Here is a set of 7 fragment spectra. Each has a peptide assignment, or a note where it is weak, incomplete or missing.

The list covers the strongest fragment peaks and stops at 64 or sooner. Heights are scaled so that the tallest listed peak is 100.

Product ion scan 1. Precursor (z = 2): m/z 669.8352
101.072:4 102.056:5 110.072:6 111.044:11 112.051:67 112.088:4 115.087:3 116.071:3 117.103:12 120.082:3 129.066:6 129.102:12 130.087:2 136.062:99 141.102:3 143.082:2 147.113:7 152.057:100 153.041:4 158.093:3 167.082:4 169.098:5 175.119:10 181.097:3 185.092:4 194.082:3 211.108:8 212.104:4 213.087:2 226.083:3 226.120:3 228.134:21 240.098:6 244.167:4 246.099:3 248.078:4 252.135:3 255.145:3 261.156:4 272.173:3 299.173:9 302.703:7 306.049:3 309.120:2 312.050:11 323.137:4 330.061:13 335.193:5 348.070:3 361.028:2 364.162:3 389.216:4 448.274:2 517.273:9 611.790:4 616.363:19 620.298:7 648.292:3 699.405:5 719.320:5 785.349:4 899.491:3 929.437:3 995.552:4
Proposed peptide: VQAAATT[+79.9663]PAISTK
Confidence in the match: probable
Close rivals: VQAAAT[+79.9663]TPAISTK [unlikely]
Positional isomers that this scan does not fully resolve.
Intensity explained: 18%; Bond coverage: 7 of 12
Peak labels under the best match:
228.134,b2
616.363,y6
129.102,y1-H2O
299.173,b3
211.108,b2-NH3
620.298,y12^2
147.113,y1
335.193,y3
699.405,y7-H3PO4
101.072,immonium Q
611.790,y12-NH3^2
448.274,y4
130.087,y1-NH3

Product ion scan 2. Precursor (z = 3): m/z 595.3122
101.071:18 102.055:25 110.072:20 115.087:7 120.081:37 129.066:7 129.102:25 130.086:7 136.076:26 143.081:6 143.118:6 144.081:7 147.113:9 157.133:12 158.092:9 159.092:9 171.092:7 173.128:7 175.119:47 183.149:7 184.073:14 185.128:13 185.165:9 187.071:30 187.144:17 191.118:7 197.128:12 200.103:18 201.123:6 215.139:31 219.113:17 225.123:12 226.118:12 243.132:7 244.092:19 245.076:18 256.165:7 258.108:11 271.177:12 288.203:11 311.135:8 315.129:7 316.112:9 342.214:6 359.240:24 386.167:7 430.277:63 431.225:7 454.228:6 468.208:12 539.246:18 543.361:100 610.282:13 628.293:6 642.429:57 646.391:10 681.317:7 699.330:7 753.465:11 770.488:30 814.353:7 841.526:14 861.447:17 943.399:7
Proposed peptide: ELGEGAAADEAQVLAALR
Confidence in the match: confident
Close rivals: none
Intensity explained: 69%; Bond coverage: 12 of 17; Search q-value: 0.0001
Peak labels:
543.361,y5
430.277,y4
642.429,y6
175.119,y1
215.139,a2
187.071,GE internal
770.488,y7
102.055,a1
359.240,y3
244.092,GEG internal
245.076,DE internal
200.103,AQ internal
101.071,immonium Q
539.246,b6-H2O
841.526,y8
185.128,LA internal
610.282,b7-H2O
157.133,LA-CO internal
468.208,b5-H2O
225.123,b2-H2O
271.177,y2-NH3
288.203,y2
258.108,EGA internal
753.465,y7-NH3
316.112,ADE internal
158.092,y1-NH3
256.165,LAA internal
943.399,b10
243.132,b2
115.087,AA-CO internal
814.353,b9
129.066,GA internal
681.317,b8-H2O
315.129,GEGA internal
699.330,b8
342.214,y3-NH3
628.293,b7
143.081,AA internal

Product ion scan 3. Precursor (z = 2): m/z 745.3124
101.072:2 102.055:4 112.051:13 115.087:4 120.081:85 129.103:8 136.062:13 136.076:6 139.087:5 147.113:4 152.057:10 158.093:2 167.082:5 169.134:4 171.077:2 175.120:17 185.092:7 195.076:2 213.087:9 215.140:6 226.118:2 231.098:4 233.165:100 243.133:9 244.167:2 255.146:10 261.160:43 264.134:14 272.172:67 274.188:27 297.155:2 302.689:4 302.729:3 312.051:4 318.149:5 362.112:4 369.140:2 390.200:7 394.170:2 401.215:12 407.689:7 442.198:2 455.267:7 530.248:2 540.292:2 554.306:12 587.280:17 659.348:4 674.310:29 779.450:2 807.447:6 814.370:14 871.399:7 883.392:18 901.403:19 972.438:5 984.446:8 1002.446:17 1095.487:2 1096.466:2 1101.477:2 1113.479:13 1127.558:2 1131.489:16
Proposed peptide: FLETSS[+79.9663]ASGEEPR
Confidence in the match: probable
Close rivals: none
Intensity explained: 66%; Bond coverage: 7 of 12; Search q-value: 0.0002
Peak labels:
233.165,a2
120.081,immonium F
272.172,y2
261.160,b2
674.310,y6
901.403,y9-H3PO4
1002.446,y10-H3PO4
587.280,y5
175.120,y1
1131.489,y11-H3PO4
814.370,y8-H3PO4
401.215,y3
255.146,y2-NH3
243.133,LE internal
213.087,ET-H2O internal
407.689,y8-H3PO4^2
390.200,b3
215.140,LE-CO internal
102.055,immonium E
231.098,ET internal
158.093,y1-NH3

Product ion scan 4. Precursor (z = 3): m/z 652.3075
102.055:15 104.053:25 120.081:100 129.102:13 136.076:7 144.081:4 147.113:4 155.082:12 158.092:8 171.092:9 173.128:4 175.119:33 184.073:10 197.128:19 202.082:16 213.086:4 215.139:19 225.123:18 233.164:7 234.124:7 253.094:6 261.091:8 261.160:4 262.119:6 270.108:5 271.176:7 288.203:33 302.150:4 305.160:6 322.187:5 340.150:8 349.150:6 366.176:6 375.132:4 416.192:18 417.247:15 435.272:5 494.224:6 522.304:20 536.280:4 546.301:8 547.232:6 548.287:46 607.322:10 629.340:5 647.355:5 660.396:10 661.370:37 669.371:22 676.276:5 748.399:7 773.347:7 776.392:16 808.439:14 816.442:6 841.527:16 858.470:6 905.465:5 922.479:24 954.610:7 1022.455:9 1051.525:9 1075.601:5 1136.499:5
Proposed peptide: ELDPGFNMENFLMELR
Confidence in the match: confident
Close rivals: none
Intensity explained: 65%; Bond coverage: 9 of 15; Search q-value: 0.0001
Peak labels:
120.081,immonium F
548.287,y4
661.370,y5
175.119,y1
288.203,y2
104.053,immonium M
922.479,y7
215.139,a2
225.123,b2-H2O
416.192,PGFN internal
417.247,y3
102.055,a1
808.439,y6
155.082,PG internal
1051.525,y8
158.092,y1-NH3
340.150,b3-H2O
261.091,ME internal
233.164,FL-CO internal
271.176,y2-NH3
773.347,b7
234.124,FN-CO internal
547.232,PGFNM internal
262.119,FN internal
494.224,b5-H2O
322.187,y5-H2O^2
676.276,PGFNME internal
270.108,DPG internal
302.150,PGF internal
213.086,DP internal
261.160,FL internal
375.132,NME internal

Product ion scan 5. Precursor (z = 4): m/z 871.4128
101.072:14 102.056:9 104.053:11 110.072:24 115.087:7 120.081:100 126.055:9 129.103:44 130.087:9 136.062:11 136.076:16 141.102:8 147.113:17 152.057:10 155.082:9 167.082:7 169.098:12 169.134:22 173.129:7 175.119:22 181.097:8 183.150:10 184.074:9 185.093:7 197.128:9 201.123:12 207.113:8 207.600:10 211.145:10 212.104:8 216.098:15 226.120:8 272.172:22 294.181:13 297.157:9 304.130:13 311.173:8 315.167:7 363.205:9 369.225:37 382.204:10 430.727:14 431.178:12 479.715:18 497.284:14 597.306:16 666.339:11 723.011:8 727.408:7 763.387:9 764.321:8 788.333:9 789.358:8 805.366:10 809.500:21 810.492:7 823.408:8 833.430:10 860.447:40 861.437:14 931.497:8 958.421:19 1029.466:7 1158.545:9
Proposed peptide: unassigned

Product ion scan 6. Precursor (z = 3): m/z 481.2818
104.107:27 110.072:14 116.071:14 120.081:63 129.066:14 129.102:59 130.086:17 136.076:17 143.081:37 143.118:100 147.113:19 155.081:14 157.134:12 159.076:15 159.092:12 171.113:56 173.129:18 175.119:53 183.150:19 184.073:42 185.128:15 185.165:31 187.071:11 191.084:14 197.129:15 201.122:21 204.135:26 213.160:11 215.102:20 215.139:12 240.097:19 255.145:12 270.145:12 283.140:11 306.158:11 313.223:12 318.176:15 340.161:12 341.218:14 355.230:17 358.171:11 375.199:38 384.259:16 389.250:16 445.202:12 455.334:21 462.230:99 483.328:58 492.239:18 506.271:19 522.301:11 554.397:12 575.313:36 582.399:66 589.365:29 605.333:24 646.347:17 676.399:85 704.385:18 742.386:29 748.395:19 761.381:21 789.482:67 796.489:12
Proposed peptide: KLAAVVVDALSGNGK
Confidence in the match: confident
Close rivals: none
Intensity explained: 34%; Bond coverage: 12 of 14; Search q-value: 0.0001
Peak labels:
462.230,y5
582.399,b6
129.102,y1-H2O
483.328,b5
375.199,y4
575.313,y6
204.135,y2
761.381,y8
455.334,a5
147.113,y1
646.347,y7
130.086,y1-NH3
384.259,b4
318.176,y3
341.218,AAVV internal
313.223,b3
445.202,y5-NH3
796.489,b8
358.171,y4-NH3

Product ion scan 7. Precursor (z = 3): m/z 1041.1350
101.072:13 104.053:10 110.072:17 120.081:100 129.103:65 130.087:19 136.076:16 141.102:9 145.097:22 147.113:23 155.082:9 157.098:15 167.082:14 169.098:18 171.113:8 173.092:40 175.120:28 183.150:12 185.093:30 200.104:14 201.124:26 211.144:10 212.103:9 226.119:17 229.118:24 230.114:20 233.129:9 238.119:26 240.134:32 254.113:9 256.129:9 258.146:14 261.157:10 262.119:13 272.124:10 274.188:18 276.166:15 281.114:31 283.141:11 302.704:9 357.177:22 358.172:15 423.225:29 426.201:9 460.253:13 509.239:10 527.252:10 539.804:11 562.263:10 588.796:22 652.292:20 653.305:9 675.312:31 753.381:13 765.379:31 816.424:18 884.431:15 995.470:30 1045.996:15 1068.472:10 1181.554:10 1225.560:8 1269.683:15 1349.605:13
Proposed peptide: ATTTSTS[+79.9663]TTVTPPRVEDDLGMDLGGDFEK
Confidence in the match: unlikely
Close rivals: ATTTS[+79.9663]TSTTVTPPRVEDDLGMDLGGDFEK [unlikely]; ATTTST[+79.9663]STTVTPPRVEDDLGMDLGGDFEK [unlikely]; ATTTSTST[+79.9663]TVTPPRVEDDLGMDLGGDFEK [unlikely]
Positional isomers that this scan does not fully resolve.
Peak labels under the best match:
120.081,immonium F
129.103,y1-H2O
173.092,b2
765.379,y7
995.470,y18^2
423.225,y3
147.113,y1
145.097,a2
357.177,b4-H2O
652.292,y6
130.087,y1-NH3
1045.996,y19^2
258.146,y2-H2O
104.053,immonium M
1068.472,y10
1181.554,y11
256.129,b3-H2O
155.082,b2-H2O

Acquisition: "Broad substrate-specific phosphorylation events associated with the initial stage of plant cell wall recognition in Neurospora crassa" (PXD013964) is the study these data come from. Organism(s): Neurospora crassa. The protein sample was treated with trypsin for digestion. Tandem mass spectra were obtained on Q Exactive.